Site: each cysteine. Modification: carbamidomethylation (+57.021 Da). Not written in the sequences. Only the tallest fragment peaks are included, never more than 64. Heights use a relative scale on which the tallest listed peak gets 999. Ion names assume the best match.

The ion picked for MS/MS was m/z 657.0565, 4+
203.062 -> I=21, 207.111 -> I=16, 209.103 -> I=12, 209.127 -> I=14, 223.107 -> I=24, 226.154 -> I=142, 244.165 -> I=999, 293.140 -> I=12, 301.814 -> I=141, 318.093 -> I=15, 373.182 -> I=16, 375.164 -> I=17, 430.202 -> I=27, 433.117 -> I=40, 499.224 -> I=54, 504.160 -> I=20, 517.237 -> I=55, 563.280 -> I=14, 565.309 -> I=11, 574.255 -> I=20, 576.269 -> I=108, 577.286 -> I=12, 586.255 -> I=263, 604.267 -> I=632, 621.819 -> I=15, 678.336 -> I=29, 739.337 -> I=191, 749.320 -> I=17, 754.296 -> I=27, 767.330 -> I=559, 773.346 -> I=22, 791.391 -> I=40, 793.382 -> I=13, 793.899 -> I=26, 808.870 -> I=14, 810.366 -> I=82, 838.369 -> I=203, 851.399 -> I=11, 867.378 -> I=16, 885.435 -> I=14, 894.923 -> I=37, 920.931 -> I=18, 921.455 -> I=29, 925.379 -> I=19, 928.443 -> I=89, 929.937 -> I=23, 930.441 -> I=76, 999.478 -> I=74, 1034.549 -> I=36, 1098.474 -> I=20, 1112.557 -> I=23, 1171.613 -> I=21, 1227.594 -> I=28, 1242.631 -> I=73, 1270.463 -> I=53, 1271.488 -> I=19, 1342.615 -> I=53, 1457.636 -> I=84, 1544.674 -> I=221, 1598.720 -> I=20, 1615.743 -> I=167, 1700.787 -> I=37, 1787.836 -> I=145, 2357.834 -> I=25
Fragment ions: 244.17 [y2], 577.29 [y5], 678.34 [y6], 921.46 [y8], 1034.55 [y9], 1171.61 [y10], 1242.63 [y11], 621.82 [y11^2], 793.38 [y14^2], 1700.79 [y15], 1787.84 [y16], 929.94 [y17^2], 373.18 [b3], 430.20 [b4], 517.24 [b5], 604.27 [b6], 767.33 [b7], 838.37 [b8], 925.38 [b9], 1270.46 [b12], 226.15 [y2-H2O], 885.44 [y16-H2O^2], 920.93 [y17-H2O^2], 499.22 [b5-H2O], 586.26 [b6-H2O], 749.32 [b7-H2O], 375.16 [b7-H2O^2], 576.27 [a6], 739.34 [a7], 810.37 [a8], 209.10 [internal AH], 318.09 [internal SDD], 433.12 [internal SDDD]
Assignment: RSEGSSYASDDDIAHLDKTAFDPK
Certainty: 99%
Also possible: none found
Modifications: none | Precursor mass error: -0.8 ppm | From protein: Uncharacterized protein (SMACR_03887, A0A8S8ZSC4) | Location: 66-89 | Order not fixed by the main ion series: R1-E3, D17-K18, A20-D22, P23-K24

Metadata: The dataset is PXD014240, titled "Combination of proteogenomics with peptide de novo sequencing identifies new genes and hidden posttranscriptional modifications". The sample material stems from Sordaria macrospora. Sample conditions: strain: R19027 (wild type); genotype: wild type; genome: PRJNA391581; material: mycelium; time: 7 days; medium: BMM liquid medium; method: trypsin digestion, pH 8. Protease for the digest: trypsin.